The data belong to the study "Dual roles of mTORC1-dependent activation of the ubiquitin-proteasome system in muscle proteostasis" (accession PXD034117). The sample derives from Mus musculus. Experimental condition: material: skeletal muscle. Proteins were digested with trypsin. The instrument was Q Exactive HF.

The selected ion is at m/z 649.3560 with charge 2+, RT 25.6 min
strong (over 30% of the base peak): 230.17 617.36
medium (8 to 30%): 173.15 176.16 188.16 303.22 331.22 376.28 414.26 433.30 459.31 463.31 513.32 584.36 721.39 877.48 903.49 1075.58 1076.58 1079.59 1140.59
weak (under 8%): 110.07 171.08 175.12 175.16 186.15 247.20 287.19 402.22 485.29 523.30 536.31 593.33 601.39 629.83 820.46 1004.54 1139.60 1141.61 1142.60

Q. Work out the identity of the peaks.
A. y1 at 376.28 | y2 at 433.30 | y3 at 593.33 | y5 at 721.39 | y6 at 820.46 | b1 at 331.22 | y6-NH3++ at 402.22 | y7-CH4SO at 903.49 | b2-CH4SO at 414.26 | b3-CH4SO at 513.32 | b4-CH4SO at 584.36 | a1 at 303.22 | p-CH4SO++ at 617.36 | cleaved tag at 230.17

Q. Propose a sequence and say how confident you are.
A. [TMT6plex]-TM[Oxidation]VAGC[Carbamidomethyl]GK[TMT6plex]
Est. probability: 0.98

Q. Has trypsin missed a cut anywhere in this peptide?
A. No missed cleavages.

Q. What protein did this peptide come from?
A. CD151 antigen (Cd151, O35566), residues 187 to 194.